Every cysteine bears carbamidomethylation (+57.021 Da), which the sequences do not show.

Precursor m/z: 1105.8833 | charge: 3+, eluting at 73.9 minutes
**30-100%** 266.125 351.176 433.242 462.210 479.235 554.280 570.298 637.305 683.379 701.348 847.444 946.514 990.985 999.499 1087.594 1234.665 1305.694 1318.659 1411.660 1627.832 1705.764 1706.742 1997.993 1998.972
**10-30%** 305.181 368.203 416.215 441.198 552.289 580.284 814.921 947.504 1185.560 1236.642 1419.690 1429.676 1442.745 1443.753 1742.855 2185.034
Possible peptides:
1. VNHQTGPIVWGEPGTN[+0.9840]GQHAFYQLIHQGTK (prob. 0.98)
Modified residues: deamidation on N16; Chemical formula: C149H219N43O44; Monoisotopic mass: 3314.6221 Da; Error: +1.8 ppm; Bonds covered: 17 of 29; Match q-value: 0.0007; Neutral mass: 3314.628 Da; Order not fixed by the main ion series: V1-H3, P7-I8, W10-E12, P13-T15, G17-Q18, Y22-L24, G28-K30
Fragment annotation:
mz,ion
305.181,y3
433.242,y4
570.298,y5
683.379,y6
1087.594,y9
1234.665,y10
1305.694,y11
1442.745,y12
1627.832,y14
1742.855,y15
1997.993,y18
999.499,y18(2+)
1185.560,y21(2+)
351.176,b3
479.235,b4
580.284,b5
637.305,b6
847.444,b8
946.514,b9
1318.659,b12
416.215,y4-NH3
552.289,y5-H2O
990.985,y18-NH3(2+)
462.210,b4-NH3
266.125,int HQ
1443.753,y12 M+1

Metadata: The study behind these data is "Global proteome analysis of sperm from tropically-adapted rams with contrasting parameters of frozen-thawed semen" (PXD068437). Sample origin: Ovis aries. Peptides were produced with trypsin as the protease. Tandem mass spectra were obtained on Q Exactive Plus.